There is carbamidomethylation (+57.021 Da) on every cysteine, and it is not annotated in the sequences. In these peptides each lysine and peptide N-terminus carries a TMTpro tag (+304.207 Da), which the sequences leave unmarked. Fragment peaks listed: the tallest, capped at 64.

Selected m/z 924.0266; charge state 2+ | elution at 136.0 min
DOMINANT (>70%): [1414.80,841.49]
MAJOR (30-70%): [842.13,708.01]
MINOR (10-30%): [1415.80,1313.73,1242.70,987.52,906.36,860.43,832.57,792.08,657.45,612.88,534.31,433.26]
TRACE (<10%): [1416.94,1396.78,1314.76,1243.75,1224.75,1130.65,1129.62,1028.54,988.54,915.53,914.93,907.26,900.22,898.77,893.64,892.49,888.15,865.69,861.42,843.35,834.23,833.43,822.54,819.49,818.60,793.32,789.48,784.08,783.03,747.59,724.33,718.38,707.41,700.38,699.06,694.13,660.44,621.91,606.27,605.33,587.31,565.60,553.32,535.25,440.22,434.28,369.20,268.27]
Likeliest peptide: IIEEAPATIATPAVF
Confidence in the match: almost certain
Precursor error: -1.4 ppm
Bonds covered: 8 of 14
Source protein: Acetyl-CoA carboxylase 1 (ACACA, Q13085)
Neutral mass: 1846.039 Da
Stretches of unproven order: I1-E3, P6-A7, P12-F15
Interpreted peaks:
y4: 433.26
y5 +T: 534.31
y6 +A: 605.33
y7 +I: 718.38
y8 +T: 819.49
y10 +PA: 987.52
b3 +IIE: 660.44
b4 +E: 789.48
b5 +A: 860.43
b7 +PA: 1028.54
b8 +T: 1129.62
b9 +I: 1242.70
b10 +A: 1313.73
b11 +T: 1414.80
y6-H2O: 587.31
y7-H2O: 700.38
b9-H2O: 1224.75
b11-H2O: 1396.78
a5: 832.57
precursor-H2O++: 914.93
y4 iso1: 434.28
y5 iso1: 535.25
y6 iso1: 606.27
b5 iso1: 861.42
y10 iso1: 988.54
b8 iso1: 1130.65
b9 iso1: 1243.75
b10 iso1: 1314.76
b11 iso1: 1415.80

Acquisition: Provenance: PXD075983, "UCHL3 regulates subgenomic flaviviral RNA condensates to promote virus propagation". The sample was prepared from Homo sapiens. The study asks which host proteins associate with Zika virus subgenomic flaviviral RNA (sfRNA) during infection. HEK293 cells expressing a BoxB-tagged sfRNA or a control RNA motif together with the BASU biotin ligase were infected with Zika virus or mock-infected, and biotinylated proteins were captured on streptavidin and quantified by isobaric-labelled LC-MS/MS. Conditions of this sample: strain: HEK293; material: streptavidin pulldown of cell lysate; extract: biotinylated proteins (BASU proximity labelling, streptavidin enrichment); mixed conditions: ZIKV sfRNA-BoxB or control RNA motif, Zika virus or mock infection. Protease used: trypsin. MS instrument: Q Exactive HF | fragmentation: CID. Low-resolution MS/MS; allow 0.5 m/z on fragment masses.